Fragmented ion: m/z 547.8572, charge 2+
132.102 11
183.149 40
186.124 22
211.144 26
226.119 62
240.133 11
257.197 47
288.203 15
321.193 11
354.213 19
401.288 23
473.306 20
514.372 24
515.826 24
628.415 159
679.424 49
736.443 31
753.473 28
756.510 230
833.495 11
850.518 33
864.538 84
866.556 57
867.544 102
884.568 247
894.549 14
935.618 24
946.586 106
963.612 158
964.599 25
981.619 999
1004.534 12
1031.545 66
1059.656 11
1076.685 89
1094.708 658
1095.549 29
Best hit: LPQKNIIRL
Probability: 0.75
Alternatives: LPQKNLLRL (prob. 0.25)
Neutral mass: 1093.700 Da
Matched peaks (first sequence):
132.102 y1
183.149 a2
211.144 b2
226.119 int PQ
288.203 y2
321.193 b3-18
354.213 int PQK
401.288 y3
473.306 b8-18(2+)
514.372 y4
628.415 y5
756.510 y6
867.544 y7-17
884.568 y7
935.618 a8
946.586 b8-17
963.612 b8
964.599 y8-17
981.619 y8
1094.708 prec

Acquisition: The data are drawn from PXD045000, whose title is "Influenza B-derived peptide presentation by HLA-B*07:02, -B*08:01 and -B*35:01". The analysed material came from Homo sapiens. Peptides analyzed as is, no protease digest. The mass spectrometer was Q Exactive.